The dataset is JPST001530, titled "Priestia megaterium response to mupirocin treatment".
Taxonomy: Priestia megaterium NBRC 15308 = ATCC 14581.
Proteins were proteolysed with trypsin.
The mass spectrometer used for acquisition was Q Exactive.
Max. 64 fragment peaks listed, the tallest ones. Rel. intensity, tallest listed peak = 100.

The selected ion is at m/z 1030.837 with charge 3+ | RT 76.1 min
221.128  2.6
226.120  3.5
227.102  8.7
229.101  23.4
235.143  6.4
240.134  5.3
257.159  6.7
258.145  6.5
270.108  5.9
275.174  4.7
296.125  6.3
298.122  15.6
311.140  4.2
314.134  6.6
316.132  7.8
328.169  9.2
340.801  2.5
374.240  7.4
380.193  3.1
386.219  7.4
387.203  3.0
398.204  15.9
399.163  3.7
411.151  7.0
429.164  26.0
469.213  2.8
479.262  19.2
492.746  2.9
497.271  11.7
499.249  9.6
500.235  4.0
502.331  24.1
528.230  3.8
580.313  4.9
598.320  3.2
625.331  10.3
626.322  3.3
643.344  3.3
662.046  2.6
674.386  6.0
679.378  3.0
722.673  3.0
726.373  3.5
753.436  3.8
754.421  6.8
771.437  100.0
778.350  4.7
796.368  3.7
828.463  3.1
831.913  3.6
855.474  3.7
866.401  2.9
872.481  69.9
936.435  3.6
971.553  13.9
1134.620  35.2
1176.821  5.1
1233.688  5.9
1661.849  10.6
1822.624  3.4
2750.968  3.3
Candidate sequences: {"ITSPMVGTFYASSSPESDVYVTPGDKVQK": "fairly confident"}
Elemental formula: C137H212N32O47S; Calculated monoisotopic mass: 3089.4903 Da; Backbone bonds with an ion: 10 of 28; Species: Priestia megaterium; Neutral mass: 3089.489 Da; Residues whose order the peaks leave open: I1-S14, P15-D18, G24-D25, Q28-K29
Peak identities: [(227.10, "int(PE)"), (229.10, "int(PM)"), (257.16, "y2-H2O"), (258.15, "y2-NH3"), (270.11, "int(PGD)"), (275.17, "y2"), (296.13, "int(SPE-H2O)"), (298.12, "int(SPM-H2O)"), (311.14, "int(FY)"), (314.13, "int(SPE)"), (316.13, "int(SPM)"), (328.17, "int(PMV)"), (374.24, "y3"), (386.22, "y7 2+"), (398.20, "int(PGDK)"), (429.16, "int(PESD)"), (497.27, "int(PGDKV)"), (502.33, "y4"), (528.23, "int(PESDV)"), (625.33, "int(PGDKVQ)"), (674.39, "y6"), (753.44, "y7-H2O"), (754.42, "y7-NH3"), (771.44, "y7"), (872.48, "y8"), (971.55, "y9"), (1134.62, "y10"), (1233.69, "y11"), (1661.85, "y15")]